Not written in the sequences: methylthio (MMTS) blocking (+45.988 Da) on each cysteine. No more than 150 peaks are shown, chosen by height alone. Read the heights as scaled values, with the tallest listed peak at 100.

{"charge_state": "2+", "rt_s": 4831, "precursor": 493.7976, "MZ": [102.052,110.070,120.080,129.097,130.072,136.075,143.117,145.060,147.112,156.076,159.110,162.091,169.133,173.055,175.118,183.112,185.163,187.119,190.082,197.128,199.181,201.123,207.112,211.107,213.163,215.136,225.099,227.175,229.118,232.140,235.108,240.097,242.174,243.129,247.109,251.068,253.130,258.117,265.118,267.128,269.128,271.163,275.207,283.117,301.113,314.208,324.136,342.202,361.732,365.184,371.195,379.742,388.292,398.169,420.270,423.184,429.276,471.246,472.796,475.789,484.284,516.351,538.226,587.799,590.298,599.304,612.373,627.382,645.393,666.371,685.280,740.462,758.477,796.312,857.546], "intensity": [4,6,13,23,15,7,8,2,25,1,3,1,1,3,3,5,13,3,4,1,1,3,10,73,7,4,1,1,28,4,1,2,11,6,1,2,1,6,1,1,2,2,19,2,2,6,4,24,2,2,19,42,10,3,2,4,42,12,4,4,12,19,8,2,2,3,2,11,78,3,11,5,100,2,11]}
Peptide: [Acetyl]-SVLEQLKK
Posterior probability: 99%
Lower-ranked matches: n/a
PTMs: acetylation on the N-terminus
Mass error: -0.2 ppm
Intensity explained: 68%
Bonds covered: 7 of 7
From protein: Transaldolase (HPBE_LOCUS9806, A0A183FQ32)
Protein positions: 2-9
Residues the ladder does not order: none
Assignments: 758.477 y6, 645.393 y5, 211.107 b2-H2O, 429.276 y7^2, 379.742 y6^2, 229.118 b2, 147.112 y1, 342.202 b3, 371.195 int(LEQ), 516.351 y4, 275.207 y2, 471.246 b4, 857.546 y7, 627.382 y5-H2O, 388.292 y3, 314.208 a3, 740.462 y6-H2O, 599.304 b5, 201.123 a2, 420.270 y7-H2O^2

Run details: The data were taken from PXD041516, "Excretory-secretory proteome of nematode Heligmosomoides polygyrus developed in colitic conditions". The sample is from Heligmosomoides polygyrus bakeri. Experimental condition: material: excretory-secretory products; time: L4 stage (6 days post infection). The sample was digested using trypsin. Data acquired on LTQ Orbitrap Elite.